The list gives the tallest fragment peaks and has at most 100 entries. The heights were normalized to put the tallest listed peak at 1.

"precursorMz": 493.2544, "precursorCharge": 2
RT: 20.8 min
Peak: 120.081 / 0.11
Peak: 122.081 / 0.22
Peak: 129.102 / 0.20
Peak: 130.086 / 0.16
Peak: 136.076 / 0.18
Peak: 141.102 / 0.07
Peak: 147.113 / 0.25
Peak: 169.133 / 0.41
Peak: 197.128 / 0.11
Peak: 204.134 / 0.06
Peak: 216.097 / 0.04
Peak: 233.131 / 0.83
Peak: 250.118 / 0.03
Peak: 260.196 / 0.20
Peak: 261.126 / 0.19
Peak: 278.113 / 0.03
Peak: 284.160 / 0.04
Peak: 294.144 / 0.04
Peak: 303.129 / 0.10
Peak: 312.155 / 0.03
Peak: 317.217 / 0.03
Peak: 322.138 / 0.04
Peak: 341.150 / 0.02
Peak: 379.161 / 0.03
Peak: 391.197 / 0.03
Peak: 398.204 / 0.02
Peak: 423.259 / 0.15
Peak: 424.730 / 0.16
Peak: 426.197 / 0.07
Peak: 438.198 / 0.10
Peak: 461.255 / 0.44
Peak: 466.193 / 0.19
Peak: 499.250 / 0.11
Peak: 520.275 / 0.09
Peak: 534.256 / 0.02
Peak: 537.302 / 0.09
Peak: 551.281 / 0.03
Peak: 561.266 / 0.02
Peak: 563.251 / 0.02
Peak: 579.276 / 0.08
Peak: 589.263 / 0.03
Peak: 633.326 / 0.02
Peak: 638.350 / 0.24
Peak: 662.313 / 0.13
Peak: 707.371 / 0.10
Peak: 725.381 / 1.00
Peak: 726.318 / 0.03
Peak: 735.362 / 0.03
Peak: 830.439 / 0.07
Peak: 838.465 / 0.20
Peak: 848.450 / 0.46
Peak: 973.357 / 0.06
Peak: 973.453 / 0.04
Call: M(+15.99)LSTNYLK (prob. 0.99)
Theoretical neutral mass: 984.4950 Da | Cleavages seen: 7 of 7 | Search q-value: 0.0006 | Source protein: SNF2 family chromodomain helicase-DNA-binding protein (SS50377_12970, V6M1F1) | Position in protein: 733-740 | Taxon: Spironucleus salmonicida | Observed mass: 984.494 Da | Order taken from the database: none
Marked peaks: 129.102 -> y1-H2O | 130.086 -> y1-NH3 | 136.076 -> imm Y | 147.113 -> y1 | 197.128 -> b2-CH4SO | 216.097 -> int. TN | 233.131 -> a2 | 250.118 -> int. NY-CO | 260.196 -> y2 | 261.126 -> b2 | 278.113 -> int. NY | 284.160 -> b3-CH4SO | 303.129 -> int. STN | 379.161 -> int. TNY | 391.197 -> int. NYL | 423.259 -> y3 | 461.255 -> parent-CH4SO(2+) | 466.193 -> int. STNY | 499.250 -> b5-CH4SO | 520.275 -> y4-NH3 | 537.302 -> y4 | 563.251 -> b5 | 638.350 -> y5 | 662.313 -> b6-CH4SO | 707.371 -> y6-H2O | 725.381 -> y6 | 726.318 -> b6 | 838.465 -> y7

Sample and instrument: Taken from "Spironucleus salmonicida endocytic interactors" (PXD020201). Organism: Spironucleus salmonicida. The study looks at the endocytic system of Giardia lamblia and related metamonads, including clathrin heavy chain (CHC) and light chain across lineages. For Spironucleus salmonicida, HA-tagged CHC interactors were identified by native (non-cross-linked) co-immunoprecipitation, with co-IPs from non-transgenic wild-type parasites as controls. Native anti-HA co-immunoprecipitation from wild-type and HA-CHC transgenic S. salmonicida trophozoites without cross-linking; SDS-PAGE, Instant blue staining, in-gel trypsin digestion; label-free LC-MS/MS on Orbitrap Fusion Lumos; Scaffold spectral-count filtering. For digestion, trypsin was used. MS/MS acquired on Orbitrap Fusion Lumos.